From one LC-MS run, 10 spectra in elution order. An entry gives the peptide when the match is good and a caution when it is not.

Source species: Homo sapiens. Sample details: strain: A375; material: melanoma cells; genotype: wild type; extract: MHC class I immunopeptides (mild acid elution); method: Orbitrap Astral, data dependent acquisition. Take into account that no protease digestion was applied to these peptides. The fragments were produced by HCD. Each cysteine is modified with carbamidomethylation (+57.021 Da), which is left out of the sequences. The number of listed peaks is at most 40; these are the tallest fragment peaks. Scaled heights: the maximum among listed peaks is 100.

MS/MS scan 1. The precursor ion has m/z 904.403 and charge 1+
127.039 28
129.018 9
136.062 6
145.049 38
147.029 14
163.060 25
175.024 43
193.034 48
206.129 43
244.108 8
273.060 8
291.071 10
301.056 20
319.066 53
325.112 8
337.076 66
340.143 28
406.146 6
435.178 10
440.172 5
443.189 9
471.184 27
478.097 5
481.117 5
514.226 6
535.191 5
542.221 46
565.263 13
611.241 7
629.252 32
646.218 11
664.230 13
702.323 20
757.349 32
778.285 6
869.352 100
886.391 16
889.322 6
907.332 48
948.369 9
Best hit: MAHMASKE (99%)
Molecular formula: C36H61N11O12S2; Explained intensity: 26%; Bond coverage: 6 of 7; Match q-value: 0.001; Precursor neutral mass: 903.396 Da
Interpreted peaks:
340.143	b3
443.189	a4
471.184	b4
514.226	a5
542.221	b5
565.263	y5
611.241	b6-H2O
629.252	b6
702.323	y6
757.349	b7
886.391	p-H2O

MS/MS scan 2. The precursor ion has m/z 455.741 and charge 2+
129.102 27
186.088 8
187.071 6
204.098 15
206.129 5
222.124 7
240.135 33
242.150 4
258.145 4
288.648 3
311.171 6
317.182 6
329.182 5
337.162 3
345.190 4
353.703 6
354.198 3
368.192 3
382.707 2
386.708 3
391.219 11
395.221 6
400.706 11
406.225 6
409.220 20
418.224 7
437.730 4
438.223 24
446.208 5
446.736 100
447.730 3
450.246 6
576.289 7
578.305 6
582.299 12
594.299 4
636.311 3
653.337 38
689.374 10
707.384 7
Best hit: EKAGAHLQG (99%)
Molecular formula: C38H63N13O13; Explained intensity: 74%; Bond coverage: 6 of 8; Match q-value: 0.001; Precursor neutral mass: 909.467 Da
Interpreted peaks:
186.088	y2-H2O
187.071	y2-NH3
204.098	y2
240.135	b2-H2O
242.150	int. LQ
258.145	b2
288.648	b6-H2O++
311.171	b3-H2O
317.182	y3
329.182	b3
337.162	int. AGAH
345.190	b7-H2O++
354.198	b7++
368.192	b4-H2O
382.707	y8-NH3++
391.219	y8++
409.220	b8-H2O++
418.224	b8++
446.736	p-H2O++
450.246	int. AHLQ
576.289	b6-H2O
582.299	y6
594.299	b6
636.311	y7-NH3
653.337	y7
689.374	b7-H2O
707.384	b7

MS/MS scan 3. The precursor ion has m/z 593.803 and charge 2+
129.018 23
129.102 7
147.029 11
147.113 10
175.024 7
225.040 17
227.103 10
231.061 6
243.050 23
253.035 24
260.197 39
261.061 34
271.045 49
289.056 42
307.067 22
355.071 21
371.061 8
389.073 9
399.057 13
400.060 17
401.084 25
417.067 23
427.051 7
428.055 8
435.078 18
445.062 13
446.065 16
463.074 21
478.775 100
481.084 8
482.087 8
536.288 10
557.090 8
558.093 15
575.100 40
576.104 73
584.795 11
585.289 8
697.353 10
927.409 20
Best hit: DDPEVQKDIK (90%)
Molecular formula: C50H83N13O20; Explained intensity: 26%; Bond coverage: 4 of 9; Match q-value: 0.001; Precursor neutral mass: 1185.591 Da
Interpreted peaks:
129.102	y1-H2O
147.113	y1
231.061	b2
260.197	y2
478.775	y8++
536.288	y9++
584.795	p-H2O++
585.289	p-NH3++
697.353	int. PEVQKD
927.409	b8

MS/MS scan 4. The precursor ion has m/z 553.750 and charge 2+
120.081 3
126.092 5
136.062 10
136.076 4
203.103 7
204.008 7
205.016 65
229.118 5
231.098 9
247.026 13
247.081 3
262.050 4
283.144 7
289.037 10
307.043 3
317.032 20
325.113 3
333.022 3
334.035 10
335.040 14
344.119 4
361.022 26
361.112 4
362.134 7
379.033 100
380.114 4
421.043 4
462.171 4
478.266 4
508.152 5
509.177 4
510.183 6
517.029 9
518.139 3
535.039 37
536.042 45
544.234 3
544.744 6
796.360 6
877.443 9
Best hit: FYEQNSRY (60%); alternatively none of these (40%)
Precursor neutral mass: 1105.485 Da
Interpreted peaks:
120.081	F immonium
136.076	Y immonium
283.144	a2
544.744	p-H2O++
796.360	y6

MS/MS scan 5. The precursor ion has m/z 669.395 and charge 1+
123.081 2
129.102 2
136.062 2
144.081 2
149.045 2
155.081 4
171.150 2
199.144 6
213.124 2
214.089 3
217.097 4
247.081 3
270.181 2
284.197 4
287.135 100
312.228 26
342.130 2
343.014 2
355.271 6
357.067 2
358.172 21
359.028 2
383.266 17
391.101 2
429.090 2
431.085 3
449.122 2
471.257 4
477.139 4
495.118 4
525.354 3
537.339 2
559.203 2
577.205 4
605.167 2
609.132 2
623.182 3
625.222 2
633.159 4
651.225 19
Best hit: VVLAPGGG (99%)
Molecular formula: C30H52N8O9; Explained intensity: 69%; Bond coverage: 4 of 7; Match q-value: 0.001; Precursor neutral mass: 668.388 Da
Interpreted peaks:
155.081	int. PG
171.150	a2
199.144	b2
284.197	int. VLA
287.135	y4
312.228	b3
355.271	a4
358.172	y5
383.266	b4
471.257	y6
537.339	b6

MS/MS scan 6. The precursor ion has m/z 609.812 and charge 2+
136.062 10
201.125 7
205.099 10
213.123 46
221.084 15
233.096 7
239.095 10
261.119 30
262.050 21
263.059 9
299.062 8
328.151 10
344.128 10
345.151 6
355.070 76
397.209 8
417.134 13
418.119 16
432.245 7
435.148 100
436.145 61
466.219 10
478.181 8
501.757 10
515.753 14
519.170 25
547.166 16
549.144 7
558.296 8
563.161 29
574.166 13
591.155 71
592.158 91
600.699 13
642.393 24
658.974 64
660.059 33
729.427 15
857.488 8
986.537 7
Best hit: MTEQSPTRVLG (90%)
Molecular formula: C50H87N15O18S; Explained intensity: 11%; Bond coverage: 6 of 10; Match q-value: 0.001; Precursor neutral mass: 1217.609 Da
Interpreted peaks:
205.099	a2
233.096	b2
344.128	b3-H2O
466.219	b8++
515.753	b9++
642.393	y6
729.427	y7
857.488	y8
986.537	y9

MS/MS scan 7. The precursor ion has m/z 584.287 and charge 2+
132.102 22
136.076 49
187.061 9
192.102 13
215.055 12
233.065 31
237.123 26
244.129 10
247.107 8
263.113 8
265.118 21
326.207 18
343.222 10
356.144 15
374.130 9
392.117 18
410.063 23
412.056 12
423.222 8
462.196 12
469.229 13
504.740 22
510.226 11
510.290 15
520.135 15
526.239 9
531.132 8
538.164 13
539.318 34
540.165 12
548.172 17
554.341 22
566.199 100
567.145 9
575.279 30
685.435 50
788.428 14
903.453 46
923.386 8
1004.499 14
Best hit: YTDSNGREIL (99%)
Molecular formula: C49H78N14O19; Explained intensity: 34%; Bond coverage: 5 of 9; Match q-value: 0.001; Precursor neutral mass: 1166.559 Da
Interpreted peaks:
132.102	y1
136.076	Y immonium
237.123	a2
247.107	b2-H2O
265.118	b2
374.130	int. DSNG
462.196	b8++
510.226	b9-NH3++
575.279	p-H2O++
788.428	y7
903.453	y8
923.386	b8
1004.499	y9

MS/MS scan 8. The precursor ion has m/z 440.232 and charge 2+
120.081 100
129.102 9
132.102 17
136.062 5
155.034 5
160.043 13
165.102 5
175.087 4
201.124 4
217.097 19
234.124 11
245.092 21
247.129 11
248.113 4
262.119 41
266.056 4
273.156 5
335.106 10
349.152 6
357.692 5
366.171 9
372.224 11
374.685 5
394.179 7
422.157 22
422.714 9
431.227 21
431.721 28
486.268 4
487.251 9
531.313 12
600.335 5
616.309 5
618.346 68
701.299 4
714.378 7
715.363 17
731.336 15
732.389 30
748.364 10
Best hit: FNSGKVDI (99%)
Molecular formula: C39H62N10O13; Explained intensity: 78%; Bond coverage: 5 of 7; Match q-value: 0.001; Precursor neutral mass: 878.449 Da
Interpreted peaks:
120.081	F immonium
132.102	y1
234.124	a2
245.092	b2-NH3
247.129	y2
262.119	b2
273.156	int. SGK
349.152	b3
357.692	y7-H2O++
366.171	b7-NH3++
372.224	int. SGKV
374.685	b7++
431.227	p-H2O++
431.721	p-NH3++
531.313	y5
600.335	y6-H2O
616.309	b6-NH3
618.346	y6
714.378	y7-H2O
715.363	y7-NH3
731.336	b7-NH3
732.389	y7
748.364	b7

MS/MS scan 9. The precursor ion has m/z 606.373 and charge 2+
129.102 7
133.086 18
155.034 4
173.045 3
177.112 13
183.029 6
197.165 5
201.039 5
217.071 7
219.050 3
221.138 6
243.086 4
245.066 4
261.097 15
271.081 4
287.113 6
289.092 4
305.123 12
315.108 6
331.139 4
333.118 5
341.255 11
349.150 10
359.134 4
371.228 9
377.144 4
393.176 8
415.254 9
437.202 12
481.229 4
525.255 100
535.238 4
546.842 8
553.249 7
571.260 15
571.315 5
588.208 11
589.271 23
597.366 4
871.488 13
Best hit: KVIPELNGKLT (60%); alternatively none of these (40%)
Precursor neutral mass: 1210.731 Da
Interpreted peaks:
341.255	b3
546.842	b10++
597.366	p-H2O++
871.488	y8

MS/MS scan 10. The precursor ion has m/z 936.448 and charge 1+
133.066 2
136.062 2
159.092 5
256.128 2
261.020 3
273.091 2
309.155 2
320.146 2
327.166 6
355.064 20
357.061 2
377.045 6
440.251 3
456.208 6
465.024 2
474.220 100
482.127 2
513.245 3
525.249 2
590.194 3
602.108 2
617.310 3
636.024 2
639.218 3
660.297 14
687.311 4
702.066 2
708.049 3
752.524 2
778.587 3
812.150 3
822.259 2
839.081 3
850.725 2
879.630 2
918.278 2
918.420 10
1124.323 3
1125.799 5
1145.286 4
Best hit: LYWPGTAE (90%)
Molecular formula: C45H61N9O13; Explained intensity: 60%; Bond coverage: 3 of 7; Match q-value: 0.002; Precursor neutral mass: 935.441 Da
Interpreted peaks:
159.092	W immonium
256.128	int. PGT
320.146	y3
327.166	int. PGTA
456.208	y5-H2O
474.220	y5
617.310	b5
660.297	y6
918.420	p-H2O